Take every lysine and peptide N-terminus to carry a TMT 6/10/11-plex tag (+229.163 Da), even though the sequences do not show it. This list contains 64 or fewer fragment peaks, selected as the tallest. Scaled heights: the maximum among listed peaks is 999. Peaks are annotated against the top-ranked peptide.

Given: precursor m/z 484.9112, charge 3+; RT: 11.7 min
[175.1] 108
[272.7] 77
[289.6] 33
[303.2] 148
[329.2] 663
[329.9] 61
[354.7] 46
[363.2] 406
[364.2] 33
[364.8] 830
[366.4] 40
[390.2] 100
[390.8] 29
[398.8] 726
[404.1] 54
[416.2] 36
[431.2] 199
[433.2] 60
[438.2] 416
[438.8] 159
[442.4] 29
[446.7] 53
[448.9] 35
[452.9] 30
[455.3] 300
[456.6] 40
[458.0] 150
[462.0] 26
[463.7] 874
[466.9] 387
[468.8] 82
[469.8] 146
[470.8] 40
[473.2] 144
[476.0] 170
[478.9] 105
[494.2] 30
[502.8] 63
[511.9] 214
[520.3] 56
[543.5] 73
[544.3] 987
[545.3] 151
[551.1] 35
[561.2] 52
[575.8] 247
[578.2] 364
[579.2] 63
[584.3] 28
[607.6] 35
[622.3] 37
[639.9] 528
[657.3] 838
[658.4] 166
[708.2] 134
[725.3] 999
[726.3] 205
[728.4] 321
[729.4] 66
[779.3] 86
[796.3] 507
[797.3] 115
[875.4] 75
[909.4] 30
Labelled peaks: 175.1: y1 | 303.2: y2 | 431.2: y3 | 578.2: y4 | 289.6: y4^2 | 725.3: y5 | 363.2: y5^2 | 796.3: y6 | 398.8: y6^2 | 909.4: y7 | 455.3: y7^2 | 416.2: b2 | 544.3: b3 | 657.3: b4 | 728.4: b5 | 364.8: b5^2 | 875.4: b6 | 438.2: b6^2 | 511.9: b7^2 | 575.8: b8^2 | 639.9: b9^2 | 561.2: y4-17 | 708.2: y5-17 | 779.3: y6-17 | 502.8: b7-18^2 | 478.9: p-18^3 | 545.3: b3 13C | 579.2: y4 13C | 658.4: b4 13C | 726.3: y5 13C | 729.4: b5 13C | 797.3: y6 13C
Candidate: DAQIAM[+15.9949]M[+15.9949]QQR [99%]
Chemical formula: C55[13C]4H102N17[15N]O20S2 | Calculated mass: 1451.7064 Da | Precursor error: +3.7 ppm | Explained intensity: 71% | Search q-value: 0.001 | Protein match: Nuclear mitotic apparatus protein 1 (NUMA1, Q14980) | Protein's organism: Homo sapiens | Observed mass: 1451.712 Da | Order not shown by the fragments: D1-A2

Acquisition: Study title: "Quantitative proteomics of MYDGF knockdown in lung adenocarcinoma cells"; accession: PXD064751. The sample comes from Homo sapiens. Protein in TEABC, TCEP reduction, MMTS alkylation, trypsin digestion, TMT 6-plex labelling and pooling; SCX fractionation then nano reversed-phase C18 LC-MS/MS on an Orbitrap Fusion Lumos. Digestion was done with trypsin. Mass spectrometer: Orbitrap Fusion Lumos. Fragmentation method: CID. Expect fragment mass errors of up to 0.5 m/z.